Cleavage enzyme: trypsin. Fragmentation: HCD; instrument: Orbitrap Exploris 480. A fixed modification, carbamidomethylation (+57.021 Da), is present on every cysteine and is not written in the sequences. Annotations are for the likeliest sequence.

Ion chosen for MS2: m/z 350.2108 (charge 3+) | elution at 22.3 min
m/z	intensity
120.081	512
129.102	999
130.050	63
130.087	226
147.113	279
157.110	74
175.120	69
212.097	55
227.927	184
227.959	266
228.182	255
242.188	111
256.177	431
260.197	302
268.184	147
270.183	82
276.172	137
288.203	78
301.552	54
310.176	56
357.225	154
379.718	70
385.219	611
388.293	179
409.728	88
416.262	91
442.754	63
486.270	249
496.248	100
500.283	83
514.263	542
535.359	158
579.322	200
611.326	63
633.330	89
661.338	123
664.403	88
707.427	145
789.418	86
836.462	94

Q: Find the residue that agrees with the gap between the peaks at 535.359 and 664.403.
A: The step is 129.044; glutamate (E) has residue mass 129.043 and matches it.

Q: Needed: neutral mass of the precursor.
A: 1047.611 Da, where the mass equals 3 times (m/z − 1.00728).

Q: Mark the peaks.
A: y(1) +K at 147.11 | y(2) +L at 260.20 | y(3) +K at 388.29 | y(4) +F at 535.36 | y(4)^2 at 268.18 | y(5) +E at 664.40 | b(2) +RV at 256.18 | b(3) +E at 385.22 | b(4) +E at 514.26 | b(5) +F at 661.34 | b(6) +K at 789.42 | y(1)-18 at 129.10 | y(1)-17 at 130.09 | y(2)-18 at 242.19 | b(2)-17^2 at 120.08 | b(4)-18 at 496.25 | b(7)-18^2 at 442.75 | a(2) at 228.18 | a(3) at 357.23 | a(4) at 486.27 | FK internal at 276.17

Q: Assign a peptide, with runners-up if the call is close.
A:
- RVEEFKLK - 99%

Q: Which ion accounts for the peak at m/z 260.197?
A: m/z: 260.197 | Ion: y(2) | Description: the last 2 residues (LK), charge 1+

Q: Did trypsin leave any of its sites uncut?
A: 2 in total, after R1 and K6.

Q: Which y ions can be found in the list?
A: y1, y2, y3, y4 and y5.